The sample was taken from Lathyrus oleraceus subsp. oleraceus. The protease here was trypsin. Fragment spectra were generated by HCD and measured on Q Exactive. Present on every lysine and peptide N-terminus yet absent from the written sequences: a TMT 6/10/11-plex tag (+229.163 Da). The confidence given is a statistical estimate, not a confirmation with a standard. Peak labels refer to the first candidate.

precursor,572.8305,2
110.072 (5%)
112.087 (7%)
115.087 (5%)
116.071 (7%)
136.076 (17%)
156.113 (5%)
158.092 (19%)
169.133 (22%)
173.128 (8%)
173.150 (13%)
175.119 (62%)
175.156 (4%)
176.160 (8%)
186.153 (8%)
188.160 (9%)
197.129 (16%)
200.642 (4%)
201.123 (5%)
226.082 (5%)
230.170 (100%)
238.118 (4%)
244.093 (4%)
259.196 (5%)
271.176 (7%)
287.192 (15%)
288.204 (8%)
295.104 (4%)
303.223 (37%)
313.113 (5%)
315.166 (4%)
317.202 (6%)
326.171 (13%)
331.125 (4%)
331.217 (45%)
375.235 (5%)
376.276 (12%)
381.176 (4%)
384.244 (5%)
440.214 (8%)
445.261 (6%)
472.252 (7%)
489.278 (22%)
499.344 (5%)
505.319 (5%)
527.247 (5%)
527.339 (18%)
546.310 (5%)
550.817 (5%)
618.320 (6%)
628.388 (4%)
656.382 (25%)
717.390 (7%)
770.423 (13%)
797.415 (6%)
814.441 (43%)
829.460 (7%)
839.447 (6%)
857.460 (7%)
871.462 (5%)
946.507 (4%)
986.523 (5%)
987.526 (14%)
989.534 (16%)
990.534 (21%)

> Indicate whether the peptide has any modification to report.
No, nothing to report.

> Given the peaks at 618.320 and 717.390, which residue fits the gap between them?
The distance between the peaks is 99.070, which fits the residue mass of valine (V), 99.068.

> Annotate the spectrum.
175.119 [y_1 +R], 288.204 [y_2 +L], 375.235 [y_3 +S], 489.278 [y_4 +N], 618.320 [y_5 +E], 717.390 [y_6 +V], 814.441 [y_7 +P], 331.217 [b_1 +T], 527.339 [b_3 +PV], 656.382 [b_4 +E], 770.423 [b_5 +N], 857.460 [b_6 +S], 158.092 [y_1-NH3], 271.176 [y_2-NH3], 472.252 [y_4-NH3], 797.415 [y_7-NH3], 839.447 [b_6-H2O], 303.223 [a_1], 499.344 [a_3], 628.388 [a_4], 829.460 [a_6], 169.133 [PV-CO internal], 173.128 [SL-CO internal], 197.129 [PV internal], 201.123 [SL internal], 226.082 [EN-H2O internal], 244.093 [EN internal], 313.113 [ENS-H2O internal], 315.166 [NSL internal], 326.171 [PVE internal], 331.125 [ENS internal], 440.214 [PVEN internal], 527.247 [PVENS internal], 112.087 [imm. R-NH3], 230.170 [whole tag]

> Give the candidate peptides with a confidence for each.
1. TPVENSLR 99%

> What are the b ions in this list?
b1, b3, b4, b5 and b6.

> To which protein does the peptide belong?
Stromal 70 kDa heat shock-related protein, chloroplastic (HSP70, Q02028, Pisum sativum), residues 379 to 386; the same sequence is also encoded elsewhere (other genes: 2).

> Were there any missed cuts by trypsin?
Zero missed sites.

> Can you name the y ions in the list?
y1, y2, y3, y4, y5, y6 and y7.